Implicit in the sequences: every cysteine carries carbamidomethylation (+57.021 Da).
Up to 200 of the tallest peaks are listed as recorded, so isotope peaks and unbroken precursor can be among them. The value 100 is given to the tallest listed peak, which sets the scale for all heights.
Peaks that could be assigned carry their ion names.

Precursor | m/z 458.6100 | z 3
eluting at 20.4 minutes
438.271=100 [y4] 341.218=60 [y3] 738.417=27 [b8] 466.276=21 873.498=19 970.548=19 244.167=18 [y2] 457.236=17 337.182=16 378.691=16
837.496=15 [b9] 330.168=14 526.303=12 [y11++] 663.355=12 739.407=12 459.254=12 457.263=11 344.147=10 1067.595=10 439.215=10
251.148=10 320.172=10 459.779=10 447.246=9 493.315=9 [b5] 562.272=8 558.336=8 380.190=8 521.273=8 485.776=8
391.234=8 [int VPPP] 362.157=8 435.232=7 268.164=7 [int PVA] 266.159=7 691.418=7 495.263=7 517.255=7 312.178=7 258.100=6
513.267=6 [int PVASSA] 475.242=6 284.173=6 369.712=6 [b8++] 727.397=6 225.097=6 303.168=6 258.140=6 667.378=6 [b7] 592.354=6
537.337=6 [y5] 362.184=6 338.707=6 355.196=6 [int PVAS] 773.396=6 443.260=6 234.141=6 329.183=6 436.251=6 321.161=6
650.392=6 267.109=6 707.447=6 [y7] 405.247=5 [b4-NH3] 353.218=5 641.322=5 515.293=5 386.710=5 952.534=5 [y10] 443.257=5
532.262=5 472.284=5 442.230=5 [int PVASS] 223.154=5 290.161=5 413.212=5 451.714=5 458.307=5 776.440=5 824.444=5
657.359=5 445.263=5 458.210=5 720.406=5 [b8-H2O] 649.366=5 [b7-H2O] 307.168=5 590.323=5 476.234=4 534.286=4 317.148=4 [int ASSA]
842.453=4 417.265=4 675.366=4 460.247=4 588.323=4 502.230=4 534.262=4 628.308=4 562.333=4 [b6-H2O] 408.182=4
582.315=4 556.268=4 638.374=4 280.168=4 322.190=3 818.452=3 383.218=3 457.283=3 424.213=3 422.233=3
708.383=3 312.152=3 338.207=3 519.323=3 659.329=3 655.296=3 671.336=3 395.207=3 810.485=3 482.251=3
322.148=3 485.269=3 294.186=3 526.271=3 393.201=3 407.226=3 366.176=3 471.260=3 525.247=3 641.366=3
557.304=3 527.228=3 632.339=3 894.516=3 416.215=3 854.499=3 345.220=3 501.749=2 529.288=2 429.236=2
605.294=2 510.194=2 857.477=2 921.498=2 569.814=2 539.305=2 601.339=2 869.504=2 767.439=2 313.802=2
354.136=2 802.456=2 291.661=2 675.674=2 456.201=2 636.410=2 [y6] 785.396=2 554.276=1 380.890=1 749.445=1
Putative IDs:
1. PKPVASSAVVPPPK | high
Modifications: none; Molecular formula: C64H108N16O17; Share of listed intensity explained: 31%; Bonds covered: 9 of 13; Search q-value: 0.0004; Neutral mass: 1372.808 Da; Residues the ladder does not order: P1-P3, P13-K14

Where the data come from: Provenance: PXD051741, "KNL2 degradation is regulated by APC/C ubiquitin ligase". Sample origin: Arabidopsis thaliana. Conditions of this sample: extract: IgG bead affinity purification, in-gel tryptic digest. The proteins underwent trypsin digestion. Measurements were performed with maXis as the instrument.